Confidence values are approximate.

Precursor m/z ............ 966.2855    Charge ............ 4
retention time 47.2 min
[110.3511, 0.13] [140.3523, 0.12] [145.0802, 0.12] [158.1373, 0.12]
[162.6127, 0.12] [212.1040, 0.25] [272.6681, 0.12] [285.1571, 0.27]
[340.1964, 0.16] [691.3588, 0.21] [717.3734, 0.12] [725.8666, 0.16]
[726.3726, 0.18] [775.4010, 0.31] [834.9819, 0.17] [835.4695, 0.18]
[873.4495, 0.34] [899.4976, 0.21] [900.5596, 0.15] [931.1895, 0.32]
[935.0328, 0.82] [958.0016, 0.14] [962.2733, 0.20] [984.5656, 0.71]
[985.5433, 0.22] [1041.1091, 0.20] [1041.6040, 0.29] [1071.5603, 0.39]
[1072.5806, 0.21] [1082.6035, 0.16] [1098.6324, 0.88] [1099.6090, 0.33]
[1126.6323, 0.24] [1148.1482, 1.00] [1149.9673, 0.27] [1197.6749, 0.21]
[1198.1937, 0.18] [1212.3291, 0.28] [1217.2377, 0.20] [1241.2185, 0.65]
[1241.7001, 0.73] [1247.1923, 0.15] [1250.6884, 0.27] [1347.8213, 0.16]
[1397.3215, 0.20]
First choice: LNGMAMRVPTPNVSVVDLVAELARPTSKEEINAVLK, probability 90%
Elemental formula: C168H289N47O52S2 | Calculated mass: 3861.0856 Da | Error: +7.1 ppm | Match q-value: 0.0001 | Protein: Glyceraldehyde-3-phosphate dehydrogenase (gap, A0A6N7IU28) | Neutral mass: 3861.113 Da
Ion assignments: PN internal at 212.1040; b3+ at 285.1571; b13++ at 691.3588; b14-H2O++ at 725.8666; b14-NH3++ at 726.3726; b15-H2O++ at 775.4010; y15++ at 834.9819; b8+ at 873.4495; y16++ at 899.4976; y26+++ at 931.1895; y17++ at 935.0328; y18++ at 984.5656; y19++ at 1041.1091; y19++ isotope at 1041.6040; b10+ at 1071.5603; y20++ at 1098.6324; y21++ at 1148.1482; y22++ at 1197.6749; y34+++ at 1212.3291; y23++ at 1241.2185

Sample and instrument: Derived from Desulfofundulus sp. TPOSR. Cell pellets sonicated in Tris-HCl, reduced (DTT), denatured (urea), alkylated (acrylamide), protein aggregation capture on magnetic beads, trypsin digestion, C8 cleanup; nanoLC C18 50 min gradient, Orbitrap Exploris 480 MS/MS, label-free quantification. Conditions of this sample: strain: TPOSR (DSM 110707); genome: GCF_011393055.1; material: cells; treatment: lactate (20 mM) as electron donor; time: mid-exponential phase. Proteolysis: trypsin. These are HCD spectra acquired on Orbitrap Exploris 480.